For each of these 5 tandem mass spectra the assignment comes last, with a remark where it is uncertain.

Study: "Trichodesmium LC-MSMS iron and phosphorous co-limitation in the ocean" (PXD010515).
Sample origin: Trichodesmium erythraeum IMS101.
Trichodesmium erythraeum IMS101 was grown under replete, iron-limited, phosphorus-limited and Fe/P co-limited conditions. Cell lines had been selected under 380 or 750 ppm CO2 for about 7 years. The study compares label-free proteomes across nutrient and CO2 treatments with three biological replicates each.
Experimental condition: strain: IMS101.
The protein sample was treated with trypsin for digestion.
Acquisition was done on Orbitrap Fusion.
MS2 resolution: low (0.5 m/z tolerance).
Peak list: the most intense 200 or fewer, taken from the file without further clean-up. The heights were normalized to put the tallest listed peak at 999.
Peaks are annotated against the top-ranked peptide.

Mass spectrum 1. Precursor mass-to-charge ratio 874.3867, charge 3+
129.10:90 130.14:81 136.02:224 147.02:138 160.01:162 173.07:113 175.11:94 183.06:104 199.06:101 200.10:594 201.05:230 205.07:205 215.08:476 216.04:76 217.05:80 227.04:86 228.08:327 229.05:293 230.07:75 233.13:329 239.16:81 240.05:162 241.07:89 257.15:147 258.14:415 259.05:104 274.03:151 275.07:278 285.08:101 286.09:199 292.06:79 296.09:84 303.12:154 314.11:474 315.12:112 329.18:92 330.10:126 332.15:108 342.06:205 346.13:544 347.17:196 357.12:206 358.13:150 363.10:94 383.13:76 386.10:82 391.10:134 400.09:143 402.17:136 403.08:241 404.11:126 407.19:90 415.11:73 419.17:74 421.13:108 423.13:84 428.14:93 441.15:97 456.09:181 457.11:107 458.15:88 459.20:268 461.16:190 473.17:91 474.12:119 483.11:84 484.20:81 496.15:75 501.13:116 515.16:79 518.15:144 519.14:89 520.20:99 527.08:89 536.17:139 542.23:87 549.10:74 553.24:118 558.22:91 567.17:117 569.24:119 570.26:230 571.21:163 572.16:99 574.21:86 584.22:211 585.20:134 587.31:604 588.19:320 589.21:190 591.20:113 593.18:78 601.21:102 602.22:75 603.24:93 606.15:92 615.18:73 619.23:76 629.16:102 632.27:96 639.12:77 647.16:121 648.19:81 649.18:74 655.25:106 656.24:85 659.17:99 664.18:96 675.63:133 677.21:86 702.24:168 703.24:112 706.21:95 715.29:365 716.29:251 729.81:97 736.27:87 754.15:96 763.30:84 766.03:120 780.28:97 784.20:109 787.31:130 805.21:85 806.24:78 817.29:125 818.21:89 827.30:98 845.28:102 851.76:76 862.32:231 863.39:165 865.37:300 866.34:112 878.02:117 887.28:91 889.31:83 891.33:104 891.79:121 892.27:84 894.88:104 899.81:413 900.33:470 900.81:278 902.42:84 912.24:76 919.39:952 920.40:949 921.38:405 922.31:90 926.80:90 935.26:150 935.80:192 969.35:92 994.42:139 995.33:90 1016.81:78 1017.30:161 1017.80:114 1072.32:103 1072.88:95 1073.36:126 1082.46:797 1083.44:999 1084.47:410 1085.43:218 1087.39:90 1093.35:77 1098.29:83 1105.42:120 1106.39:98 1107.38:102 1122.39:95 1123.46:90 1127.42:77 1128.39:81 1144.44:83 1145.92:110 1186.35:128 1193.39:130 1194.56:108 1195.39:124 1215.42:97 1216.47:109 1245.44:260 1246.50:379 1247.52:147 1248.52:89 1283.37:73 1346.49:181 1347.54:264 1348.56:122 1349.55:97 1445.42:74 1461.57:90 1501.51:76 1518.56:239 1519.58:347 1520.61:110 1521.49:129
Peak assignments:
ion	m/z
y1	147.02
y2	275.07
y3	346.13
y4	459.20
y5	587.31
y6	702.24
y7	865.37
y8	994.42
y9	1122.39
y14++	851.76
y15++	900.33
y17++	1016.81
b2	233.13
b3	332.15
b4	461.16
b10	1186.35
b12++	715.29
b17++	1017.80
y5-H2O	569.24
y5-NH3	570.26
y9-NH3	1105.42
b2-H2O	215.08
b3-H2O	314.11
b11-NH3	1283.37
a2	205.07
imm(Y)	136.02
y7 iso1	866.34
y8 iso1	995.33
y9-NH3 iso1	1106.39
Best match: MTVEQYAPEDNQAQEYDQLAQK, carrying a sodium ion in place of a proton (+21.982 Da) at an undetermined site
Posterior probability: 0.90
Alternatives: none in contention
Source protein: Nitrogenase iron protein (nifH, O34106)
Location: 224-245

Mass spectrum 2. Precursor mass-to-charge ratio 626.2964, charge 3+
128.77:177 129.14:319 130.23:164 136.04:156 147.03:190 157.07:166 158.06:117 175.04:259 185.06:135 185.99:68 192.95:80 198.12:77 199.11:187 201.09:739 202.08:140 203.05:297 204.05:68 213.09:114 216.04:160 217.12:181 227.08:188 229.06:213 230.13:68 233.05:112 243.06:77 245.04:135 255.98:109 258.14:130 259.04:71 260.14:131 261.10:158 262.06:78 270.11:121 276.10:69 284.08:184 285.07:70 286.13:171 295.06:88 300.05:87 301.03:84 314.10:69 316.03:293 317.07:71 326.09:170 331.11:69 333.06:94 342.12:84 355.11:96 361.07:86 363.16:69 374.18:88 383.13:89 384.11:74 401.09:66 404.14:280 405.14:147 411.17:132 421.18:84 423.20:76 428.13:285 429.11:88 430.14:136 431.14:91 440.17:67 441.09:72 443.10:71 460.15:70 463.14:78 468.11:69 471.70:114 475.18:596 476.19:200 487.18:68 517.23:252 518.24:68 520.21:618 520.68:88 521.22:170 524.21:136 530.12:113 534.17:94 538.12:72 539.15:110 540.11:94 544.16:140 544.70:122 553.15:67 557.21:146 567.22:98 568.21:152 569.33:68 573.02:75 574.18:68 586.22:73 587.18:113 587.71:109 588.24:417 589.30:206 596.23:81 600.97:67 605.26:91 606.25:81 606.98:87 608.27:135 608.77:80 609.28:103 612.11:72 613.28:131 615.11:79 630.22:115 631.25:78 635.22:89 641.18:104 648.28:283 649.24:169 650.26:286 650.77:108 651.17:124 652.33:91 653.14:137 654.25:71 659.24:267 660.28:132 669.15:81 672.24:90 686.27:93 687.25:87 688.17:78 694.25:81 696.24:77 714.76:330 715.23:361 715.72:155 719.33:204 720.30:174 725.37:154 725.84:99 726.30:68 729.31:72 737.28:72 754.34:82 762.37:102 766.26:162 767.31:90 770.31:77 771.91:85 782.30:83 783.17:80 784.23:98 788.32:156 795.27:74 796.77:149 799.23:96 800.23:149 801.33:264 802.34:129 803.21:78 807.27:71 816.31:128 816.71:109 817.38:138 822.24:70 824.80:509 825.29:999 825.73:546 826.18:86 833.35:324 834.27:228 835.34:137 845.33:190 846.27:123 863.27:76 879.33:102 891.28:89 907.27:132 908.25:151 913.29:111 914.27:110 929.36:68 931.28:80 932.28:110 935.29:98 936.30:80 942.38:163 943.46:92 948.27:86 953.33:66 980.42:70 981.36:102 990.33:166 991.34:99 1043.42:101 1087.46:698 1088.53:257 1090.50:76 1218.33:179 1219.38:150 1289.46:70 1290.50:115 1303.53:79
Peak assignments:
ion	m/z
y1	175.04
y3	333.06
y4	404.14
y5	475.18
y6	588.24
y7	659.24
y8	788.32
y9	845.33
y9++	423.20
y10	942.38
y10++	471.70
y11	1043.42
y14++	715.23
y16++	825.29
b2	229.06
b3	286.13
b8	935.29
b11	1218.33
b12	1289.46
b14++	737.28
y1-H2O	157.07
y2-NH3	245.04
y8-H2O	770.31
b6-H2O	669.15
a2	201.09
imm(Y)	136.04
y5 iso1	476.19
y6 iso1	589.30
y7 iso1	660.28
y9 iso1	846.27
y10 iso1	943.46
b11 iso1	1219.38
Best match: DLGYESFTPGEALAAASR, carrying a sodium ion in place of a proton (+21.982 Da) at an undetermined site
Posterior probability: 0.90
Alternatives: none in contention
Source protein: Serine--glyoxylate transaminase (Tery_3167, Q10ZM9)
Location: 363-380

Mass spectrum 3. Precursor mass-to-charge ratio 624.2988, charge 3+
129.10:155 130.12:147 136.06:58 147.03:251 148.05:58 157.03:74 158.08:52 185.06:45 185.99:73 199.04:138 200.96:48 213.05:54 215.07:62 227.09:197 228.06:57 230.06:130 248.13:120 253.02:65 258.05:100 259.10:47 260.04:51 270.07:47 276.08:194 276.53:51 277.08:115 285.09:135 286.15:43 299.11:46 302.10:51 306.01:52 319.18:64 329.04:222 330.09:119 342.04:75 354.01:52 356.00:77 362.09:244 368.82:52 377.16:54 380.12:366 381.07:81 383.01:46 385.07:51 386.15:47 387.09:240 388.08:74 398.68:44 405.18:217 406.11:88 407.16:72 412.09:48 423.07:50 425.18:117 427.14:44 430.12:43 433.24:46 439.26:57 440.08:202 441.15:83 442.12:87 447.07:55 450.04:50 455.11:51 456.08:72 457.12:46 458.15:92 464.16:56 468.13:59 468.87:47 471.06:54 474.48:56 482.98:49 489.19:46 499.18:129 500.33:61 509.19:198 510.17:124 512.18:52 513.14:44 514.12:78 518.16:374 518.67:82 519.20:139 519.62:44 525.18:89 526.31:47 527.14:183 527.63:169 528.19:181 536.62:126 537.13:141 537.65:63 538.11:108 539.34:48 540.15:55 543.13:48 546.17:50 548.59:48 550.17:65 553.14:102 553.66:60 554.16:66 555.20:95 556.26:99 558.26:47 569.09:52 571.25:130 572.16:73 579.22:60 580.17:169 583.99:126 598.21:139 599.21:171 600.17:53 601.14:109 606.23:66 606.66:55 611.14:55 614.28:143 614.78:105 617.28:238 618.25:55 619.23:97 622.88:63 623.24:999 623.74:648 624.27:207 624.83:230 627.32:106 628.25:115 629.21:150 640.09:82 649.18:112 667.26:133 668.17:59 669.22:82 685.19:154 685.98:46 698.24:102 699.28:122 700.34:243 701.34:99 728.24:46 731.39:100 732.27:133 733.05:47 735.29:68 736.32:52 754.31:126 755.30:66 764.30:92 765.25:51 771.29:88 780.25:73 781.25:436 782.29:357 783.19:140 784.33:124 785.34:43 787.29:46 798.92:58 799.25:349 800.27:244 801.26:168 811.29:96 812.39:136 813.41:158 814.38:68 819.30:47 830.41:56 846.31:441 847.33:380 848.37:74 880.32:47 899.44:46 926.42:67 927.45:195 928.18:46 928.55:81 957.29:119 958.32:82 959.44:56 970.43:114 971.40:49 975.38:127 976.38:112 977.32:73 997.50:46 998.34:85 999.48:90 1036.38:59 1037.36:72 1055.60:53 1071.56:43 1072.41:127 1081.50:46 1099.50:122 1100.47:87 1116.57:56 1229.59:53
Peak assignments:
ion	m/z
y1	147.03
y2	276.08
y3	405.18
y4	518.16
y5	617.28
y6	732.27
y7	846.31
y8	975.38
y9	1072.41
y9++	537.13
b3	380.12
b4	527.14
b5	598.21
b6	685.19
b7	799.25
b3-H2O	362.09
b4-H2O	509.19
b5-H2O	580.17
b6-H2O	667.26
b7-H2O	781.25
a2	215.07
b11++ or y11-H2O++	628.25
b3 iso1	381.07
y5 iso1	618.25
b6-H2O iso1	668.17
Best match: ELHFASNPENN[Deamidated]VIEEK
Posterior probability: 0.60
Alternatives: ELHFASNPEN[Deamidated]NVIEEK [0.40]
Source protein: ThiJ/PfpI (Tery_5019, Q10UZ3)
Location: 47-62

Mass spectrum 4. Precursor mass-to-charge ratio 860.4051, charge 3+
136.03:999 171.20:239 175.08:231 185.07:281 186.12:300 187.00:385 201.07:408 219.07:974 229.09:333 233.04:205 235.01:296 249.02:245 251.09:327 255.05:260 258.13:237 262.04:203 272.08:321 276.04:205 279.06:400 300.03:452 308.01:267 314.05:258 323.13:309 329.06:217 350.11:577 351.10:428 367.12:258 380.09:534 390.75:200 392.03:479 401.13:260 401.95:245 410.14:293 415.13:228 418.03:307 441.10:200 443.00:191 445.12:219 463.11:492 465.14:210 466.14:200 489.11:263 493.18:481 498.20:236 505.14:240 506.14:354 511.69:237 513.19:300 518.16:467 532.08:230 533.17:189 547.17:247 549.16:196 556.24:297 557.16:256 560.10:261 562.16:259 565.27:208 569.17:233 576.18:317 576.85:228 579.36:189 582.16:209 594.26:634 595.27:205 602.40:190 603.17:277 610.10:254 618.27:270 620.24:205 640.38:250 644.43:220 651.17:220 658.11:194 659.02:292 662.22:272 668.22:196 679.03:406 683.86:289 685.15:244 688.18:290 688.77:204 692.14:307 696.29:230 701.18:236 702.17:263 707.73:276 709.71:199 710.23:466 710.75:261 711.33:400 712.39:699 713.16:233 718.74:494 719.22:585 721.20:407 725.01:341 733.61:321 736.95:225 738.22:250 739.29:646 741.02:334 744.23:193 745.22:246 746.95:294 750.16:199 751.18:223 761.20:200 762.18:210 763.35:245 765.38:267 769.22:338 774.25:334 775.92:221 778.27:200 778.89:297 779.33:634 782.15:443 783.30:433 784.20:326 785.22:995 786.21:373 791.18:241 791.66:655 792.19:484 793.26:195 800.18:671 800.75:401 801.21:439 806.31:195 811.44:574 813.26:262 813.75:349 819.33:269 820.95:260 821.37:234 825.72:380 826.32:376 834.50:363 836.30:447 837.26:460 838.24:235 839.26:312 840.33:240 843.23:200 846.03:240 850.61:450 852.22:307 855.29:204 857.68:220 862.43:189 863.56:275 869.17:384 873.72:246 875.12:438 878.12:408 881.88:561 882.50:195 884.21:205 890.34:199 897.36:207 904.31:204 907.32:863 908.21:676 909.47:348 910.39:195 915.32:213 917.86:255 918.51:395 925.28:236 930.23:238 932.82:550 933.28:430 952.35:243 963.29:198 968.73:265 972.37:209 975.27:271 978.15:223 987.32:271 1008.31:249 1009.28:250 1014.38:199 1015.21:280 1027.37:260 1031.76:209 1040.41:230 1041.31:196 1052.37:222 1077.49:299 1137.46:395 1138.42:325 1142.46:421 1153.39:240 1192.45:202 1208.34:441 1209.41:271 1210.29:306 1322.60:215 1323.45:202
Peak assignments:
ion	m/z
y2	219.07
y5	518.16
b2	186.12
b3	323.13
b4	380.09
b5	493.18
b6	594.26
b7	651.17
b8	779.33
b9	836.30
b10	907.32
b12	1137.46
b12++	569.17
b14	1322.60
b15++	718.74
b16++	800.75
b9-NH3	819.33
b10-NH3	890.34
imm(Y)	136.03
b6 iso1	595.27
b12 iso1	1138.42
b14 iso1	1323.45
Best match: ANHGITGQGATEANNYIDYAIN[Deamidated]ALS
Posterior probability: 0.50
Alternatives: ANHGITGQGATEAN[Deamidated]NYIDYAINALS [0.25]; ANHGITGQGATEANN[Deamidated]YIDYAINALS [0.15]
Source protein: Phycocyanin, alpha subunit (Tery_5048, Q10UW8)
Location: 138-162

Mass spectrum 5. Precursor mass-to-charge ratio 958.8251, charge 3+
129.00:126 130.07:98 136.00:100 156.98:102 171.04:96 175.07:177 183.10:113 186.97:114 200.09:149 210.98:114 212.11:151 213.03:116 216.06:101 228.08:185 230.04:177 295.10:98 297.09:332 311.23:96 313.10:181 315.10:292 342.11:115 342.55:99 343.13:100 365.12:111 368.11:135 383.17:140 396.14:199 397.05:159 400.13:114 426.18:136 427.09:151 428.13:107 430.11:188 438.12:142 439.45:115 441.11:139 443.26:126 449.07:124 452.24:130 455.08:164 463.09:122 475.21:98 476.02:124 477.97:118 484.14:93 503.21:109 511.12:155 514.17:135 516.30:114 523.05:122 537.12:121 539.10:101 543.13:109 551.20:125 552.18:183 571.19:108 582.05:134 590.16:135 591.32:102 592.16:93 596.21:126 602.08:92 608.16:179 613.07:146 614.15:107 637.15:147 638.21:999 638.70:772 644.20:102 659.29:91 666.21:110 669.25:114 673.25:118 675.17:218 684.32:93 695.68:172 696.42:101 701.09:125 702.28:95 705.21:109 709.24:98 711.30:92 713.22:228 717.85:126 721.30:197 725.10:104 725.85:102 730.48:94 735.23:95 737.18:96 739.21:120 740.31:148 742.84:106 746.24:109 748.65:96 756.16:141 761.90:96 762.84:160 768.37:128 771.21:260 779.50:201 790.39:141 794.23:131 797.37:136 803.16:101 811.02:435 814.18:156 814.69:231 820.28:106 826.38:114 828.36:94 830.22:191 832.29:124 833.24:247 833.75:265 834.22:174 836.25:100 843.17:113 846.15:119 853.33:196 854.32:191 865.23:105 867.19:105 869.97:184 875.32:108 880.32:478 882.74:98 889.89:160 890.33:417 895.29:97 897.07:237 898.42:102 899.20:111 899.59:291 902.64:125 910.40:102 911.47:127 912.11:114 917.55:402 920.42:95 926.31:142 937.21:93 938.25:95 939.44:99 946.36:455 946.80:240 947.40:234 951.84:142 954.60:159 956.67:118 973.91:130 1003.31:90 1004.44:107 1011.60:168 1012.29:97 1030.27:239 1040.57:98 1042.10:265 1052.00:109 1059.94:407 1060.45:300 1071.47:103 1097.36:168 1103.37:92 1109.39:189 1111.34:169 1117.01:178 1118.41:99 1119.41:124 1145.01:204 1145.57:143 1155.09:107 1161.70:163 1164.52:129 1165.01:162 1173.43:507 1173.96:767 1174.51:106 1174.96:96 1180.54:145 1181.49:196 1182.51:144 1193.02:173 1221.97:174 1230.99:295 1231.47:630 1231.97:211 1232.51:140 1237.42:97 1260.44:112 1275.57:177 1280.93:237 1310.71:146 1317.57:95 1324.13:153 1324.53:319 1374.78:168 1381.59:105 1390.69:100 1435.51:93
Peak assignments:
ion	m/z
y1	175.07
y4	475.21
y6	721.30
y11	1275.57
y11++	638.21
y12	1390.69
y16++	890.33
y17++	946.36
y18++	1003.31
y19++	1059.94
y22++	1173.96
y23++	1231.47
y24++	1280.93
y25++	1324.53
b2	228.08
b3	315.10
b3-H2O	297.09
Best match: LNSVDGGINILLSTSN[Deamidated]GDRPEVFSVNR
Posterior probability: 0.95
Alternatives: none in contention
Monoisotopic mass: 2873.4519 Da
Cleavages seen: 13 of 26
Source protein: Type II and III secretion system protein (Tery_1609, Q115D6)
Location: 36-62